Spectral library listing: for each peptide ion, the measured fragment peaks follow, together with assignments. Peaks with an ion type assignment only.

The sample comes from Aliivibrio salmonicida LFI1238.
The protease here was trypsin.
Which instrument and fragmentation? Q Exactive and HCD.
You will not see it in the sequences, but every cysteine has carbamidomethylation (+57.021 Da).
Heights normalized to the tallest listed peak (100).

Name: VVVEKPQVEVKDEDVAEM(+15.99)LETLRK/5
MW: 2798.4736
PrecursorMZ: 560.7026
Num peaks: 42
199.144 95 b2
259.176 11 y4^2
303.214 11 y2
314.692 11 y5-H2O^2
325.187 28 int PQV
328.186 8 int VVE
348.122 9 int AEM(+15.99)
357.212 9 int VEK
360.103 23 int DED
380.239 10 y6^2
416.297 15 y3
421.758 15 y7-CH4SO^2
453.757 23 y7^2
454.229 30 int PQVE
509.274 12 y8-H2O^2
517.345 98 y4
553.298 17 int PQVEV
603.330 15 y10^2
628.377 13 y5-H2O
646.387 100 y5
681.392 24 int PQVEVK
693.363 9 y12-CH4SO^2
725.365 10 y12^2
725.864 11 y12^2 13C
749.049 58 y19^3
750.880 17 y13-CH4SO^2
759.471 78 y6
782.878 22 y13^2
791.748 16 y20^3
792.082 29 y20^3 13C
842.508 25 y7-CH4SO
846.927 14 y14^2
864.464 10 y15-CH4SO^2
896.462 9 y15^2
906.508 27 y7
971.551 18 y8-CH4SO
978.514 11 y17-CH4SO^2
1010.513 14 y17^2
1035.551 18 y8
1042.589 15 y9-CH4SO
1106.586 15 y9
1123.074 14 y19^2
Match confidence: 99%

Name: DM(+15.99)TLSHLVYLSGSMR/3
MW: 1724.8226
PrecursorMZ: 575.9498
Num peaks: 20
136.076 100 imm Y
158.092 9 y1-NH3
175.119 51 y1
199.072 11 b2-CH4SO
240.134 7 int LSG-H2O
258.145 7 int LSG
263.069 16 b2
338.182 13 int LSH
351.150 9 b6^2
364.116 9 b3
407.691 7 b7^2
450.213 28 y4
537.245 78 y5
637.294 7 b6-CH4SO
650.329 34 y6
701.293 8 b6
813.392 49 y7
912.461 29 y8
913.452 24 b8
1025.547 12 y9
Match confidence: 99%

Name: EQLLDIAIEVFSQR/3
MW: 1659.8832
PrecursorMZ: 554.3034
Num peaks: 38
120.081 89 imm F
157.134 21 int IA-CO
158.092 5 y1-NH3
175.119 33 y1
185.129 17 int IA
199.181 15 int LL-CO
201.123 28 int LD-CO
215.139 16 int IE-CO
216.098 12 int SQ
217.097 3 int FS-H2O
227.175 4 int LL
229.118 16 int LD
235.108 38 int FS
240.098 26 b2-H2O
242.149 4 int QL
243.134 23 int IE
258.108 12 b2
286.152 7 y2-NH3
300.155 14 int DIA
303.177 13 y2
314.172 4 int AIE
342.203 23 int LLD
353.182 19 b3-H2O
371.194 6 b3
373.183 6 y3-NH3
390.209 42 y3
413.240 4 int LDIA
466.267 20 b4-H2O
520.251 6 y4-NH3
537.278 100 y4
581.293 26 b5-H2O
599.305 12 b5
636.346 67 y5
712.386 7 b6
747.383 11 y6-H2O
765.388 77 y6
783.420 22 b7
878.470 19 y7
Match confidence: 99%